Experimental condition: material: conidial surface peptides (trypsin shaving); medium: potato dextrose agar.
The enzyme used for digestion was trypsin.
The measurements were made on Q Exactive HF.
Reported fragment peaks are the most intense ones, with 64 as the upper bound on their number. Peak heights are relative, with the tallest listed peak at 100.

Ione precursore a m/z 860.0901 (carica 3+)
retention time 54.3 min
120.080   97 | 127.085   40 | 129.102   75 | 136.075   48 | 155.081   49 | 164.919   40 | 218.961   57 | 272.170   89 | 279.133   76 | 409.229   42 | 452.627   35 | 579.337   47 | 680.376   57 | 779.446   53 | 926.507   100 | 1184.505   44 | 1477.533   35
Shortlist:
1. KPDDDEEGAINPGSNLFVTGIHPR: strong
PTMs: none
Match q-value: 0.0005
Observed mass: 2577.248 Da
Residues whose order the peaks leave open: K1-N11, P12-L16, G20-I21, P23-R24
Peak identities:
120.080   97 [immonium F] | 127.085   40 [int(PG-CO)] | 129.102   75 [?] | 136.075   48 [?] | 155.081   49 [int(PG)] | 164.919   40 [?] | 218.961   57 [?] | 272.170   89 [y2] | 279.133   76 [?] | 409.229   42 [y3] | 452.627   35 [?] | 579.337   47 [y5] | 680.376   57 [y6] | 779.446   53 [y7] | 926.507   100 [y8] | 1184.505   44 [b11] | 1477.533   35 [?]